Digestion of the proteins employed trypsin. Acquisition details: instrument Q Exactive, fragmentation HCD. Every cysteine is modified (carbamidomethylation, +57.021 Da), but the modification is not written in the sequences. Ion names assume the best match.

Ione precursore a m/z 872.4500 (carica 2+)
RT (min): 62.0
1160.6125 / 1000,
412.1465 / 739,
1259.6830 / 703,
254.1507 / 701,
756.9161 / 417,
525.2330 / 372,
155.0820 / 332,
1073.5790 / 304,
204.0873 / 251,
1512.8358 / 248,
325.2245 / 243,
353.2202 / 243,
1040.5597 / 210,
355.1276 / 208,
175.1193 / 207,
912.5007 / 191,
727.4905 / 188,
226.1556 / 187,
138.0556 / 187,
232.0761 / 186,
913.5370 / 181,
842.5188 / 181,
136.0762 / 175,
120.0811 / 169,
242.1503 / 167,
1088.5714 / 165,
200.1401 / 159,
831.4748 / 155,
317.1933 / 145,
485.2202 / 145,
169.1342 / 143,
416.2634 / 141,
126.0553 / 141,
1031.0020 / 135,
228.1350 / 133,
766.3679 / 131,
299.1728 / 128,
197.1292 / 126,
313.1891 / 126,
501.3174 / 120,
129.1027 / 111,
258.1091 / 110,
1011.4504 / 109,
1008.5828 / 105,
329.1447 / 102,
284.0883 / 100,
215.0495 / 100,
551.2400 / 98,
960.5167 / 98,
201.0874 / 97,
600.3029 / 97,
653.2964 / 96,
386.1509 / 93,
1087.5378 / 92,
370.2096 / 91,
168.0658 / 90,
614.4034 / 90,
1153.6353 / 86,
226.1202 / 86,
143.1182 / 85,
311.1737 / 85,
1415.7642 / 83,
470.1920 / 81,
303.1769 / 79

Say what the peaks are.
| m/z | ion |
|---|---|
| 175.1193 | y1 |
| 317.1933 | y3 |
| 501.3174 | y5 |
| 614.4034 | y6 |
| 727.4905 | y7 |
| 842.5188 | y8 |
| 913.5370 | y9 |
| 1073.5790 | y10 |
| 1160.6125 | y11 |
| 1259.6830 | y12 |
| 1415.7642 | y14 |
| 1512.8358 | y15 |
| 756.9161 | y15^2 |
| 232.0761 | b2 |
| 386.1509 | b4 |
| 485.2202 | b5 |
| 254.1507 | int. PGV |
| 353.2202 | int. PGVV |

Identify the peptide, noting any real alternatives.
1. ACPGVVSCADILALAAR (confidence 95%)

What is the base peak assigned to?
The peak at m/z 1160.6125 belongs to y11, i.e. the last 11 residues (SCADILALAAR), charge 1+.